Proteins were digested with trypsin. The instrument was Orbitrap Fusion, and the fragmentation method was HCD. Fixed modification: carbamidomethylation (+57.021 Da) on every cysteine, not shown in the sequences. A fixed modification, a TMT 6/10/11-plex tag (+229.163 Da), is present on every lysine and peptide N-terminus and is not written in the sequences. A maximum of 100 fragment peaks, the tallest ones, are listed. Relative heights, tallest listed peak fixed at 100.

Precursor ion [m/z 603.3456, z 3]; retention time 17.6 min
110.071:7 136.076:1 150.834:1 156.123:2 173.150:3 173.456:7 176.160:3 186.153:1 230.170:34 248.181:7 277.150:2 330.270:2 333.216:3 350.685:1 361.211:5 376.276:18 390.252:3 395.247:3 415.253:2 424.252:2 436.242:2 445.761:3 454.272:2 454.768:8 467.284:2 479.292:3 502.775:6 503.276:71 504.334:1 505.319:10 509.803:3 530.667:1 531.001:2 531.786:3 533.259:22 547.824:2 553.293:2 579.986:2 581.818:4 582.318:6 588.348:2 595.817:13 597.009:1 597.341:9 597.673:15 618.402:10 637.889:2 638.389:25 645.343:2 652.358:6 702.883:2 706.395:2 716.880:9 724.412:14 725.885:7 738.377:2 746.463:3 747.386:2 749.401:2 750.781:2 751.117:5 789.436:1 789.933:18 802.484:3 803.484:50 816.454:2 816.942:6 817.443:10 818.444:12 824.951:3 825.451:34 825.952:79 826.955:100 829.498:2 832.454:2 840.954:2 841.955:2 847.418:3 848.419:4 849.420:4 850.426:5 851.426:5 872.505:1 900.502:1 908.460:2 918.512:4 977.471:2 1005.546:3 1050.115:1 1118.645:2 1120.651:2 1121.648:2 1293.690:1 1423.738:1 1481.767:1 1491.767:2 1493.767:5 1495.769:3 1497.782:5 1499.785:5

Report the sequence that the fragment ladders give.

The uncharged mass of the precursor at m/z 603.3456 (3+) is 1807.015 Da.

y series (read from the C-terminus; start 19.018, water plus a proton):
y1 376.276: +357.258 = K(+229.16)
y2 505.319: +129.043 = E
y3 618.402: +113.083 = L/I
y4 746.463: +128.061 = Q
y5 803.484: +57.021 = G
y6 918.512: +115.028 = D
Remainder from the last y ion to MH+: 889.51 = an unread stretch

b ions read from the N-terminal end; the starting point is a proton (1.007):
b1 361.211: +360.204 = M with the terminal +229.16
b3 533.259: +172.048 = a gap that fits D + G (order open)
b5 1005.546: +472.287 = a gap that fits D + K(+229.16) (order open)

Joining the ladders at b 533.259 and y 918.512: 357.26 = K(+229.16)

Result: M[172.048]KDGQLEK, incomplete where a mass is shown. Any L could be I.

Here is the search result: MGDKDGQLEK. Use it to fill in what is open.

172.048 = GD (calculated 172.048)
Total: 1807.012 Da calculated, 1807.015 Da from the precursor.

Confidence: confident
Peak annotations: 376.276 [y1 +K] | 505.319 [y2 +E] | 618.402 [y3 +L] | 746.463 [y4 +Q] | 803.484 [y5 +G] | 918.512 [y6 +D] | 638.389 [y7^2 +K] | 724.412 [y9^2 +GD] | 361.211 [b1 +M] | 533.259 [b3 +GD] | 445.761 [b4^2 +K] | 1005.546 [b5 +D] | 503.276 [b5^2] | 531.786 [b6^2 +G] | 595.817 [b7^2 +Q] | 652.358 [b8^2 +L] | 716.880 [b9^2 +E] | 900.502 [y6-H2O] | 872.505 [b4-H2O] | 333.216 [a1] | 597.341 [parent-H2O^3] | 597.673 [parent-NH3^3] | 645.343 [GDKD internal] | 230.170 [whole tag]